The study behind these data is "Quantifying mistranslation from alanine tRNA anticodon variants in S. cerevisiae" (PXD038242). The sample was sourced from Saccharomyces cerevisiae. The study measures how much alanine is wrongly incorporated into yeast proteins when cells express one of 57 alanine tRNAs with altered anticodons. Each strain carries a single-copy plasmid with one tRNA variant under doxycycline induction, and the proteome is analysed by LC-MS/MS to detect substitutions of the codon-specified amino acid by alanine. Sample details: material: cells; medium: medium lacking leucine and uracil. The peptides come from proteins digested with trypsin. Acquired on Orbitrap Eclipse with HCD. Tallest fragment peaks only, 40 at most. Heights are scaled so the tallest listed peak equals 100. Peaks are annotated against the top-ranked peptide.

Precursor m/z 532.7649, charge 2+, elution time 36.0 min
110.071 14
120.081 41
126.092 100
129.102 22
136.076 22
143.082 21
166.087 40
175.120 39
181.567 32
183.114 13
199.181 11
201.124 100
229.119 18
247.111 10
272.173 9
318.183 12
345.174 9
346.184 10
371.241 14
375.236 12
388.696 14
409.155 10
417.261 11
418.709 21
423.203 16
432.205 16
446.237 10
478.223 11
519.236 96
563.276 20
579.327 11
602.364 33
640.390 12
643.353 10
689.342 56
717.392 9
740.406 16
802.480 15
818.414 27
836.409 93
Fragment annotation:
mz,ion
120.081,imm F
126.092,imm K(ac)-NH3
175.120,y1
201.124,a2
229.119,b2
272.173,y2
318.183,int. FK(+42.01)
345.174,y5²⁺
418.709,y6²⁺
432.205,y3
519.236,y4
689.342,y5
836.409,y6
Putative peptide: DIFK(+42.01)SC(+57.02)PR [very high]
Mods: acetylation on K4 and carbamidomethylation on C6; Molecular formula: C46H73N13O14S; Precursor error: +3.0 ppm; Backbone bonds with an ion: 6 of 7; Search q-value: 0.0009; Protein match: Chitin biosynthesis protein CHS6 (CHS6, P40955); Position in protein: 38-45; Species: Saccharomyces cerevisiae; Observed mass: 1063.515 Da; Residues whose order the peaks leave open: D1-I2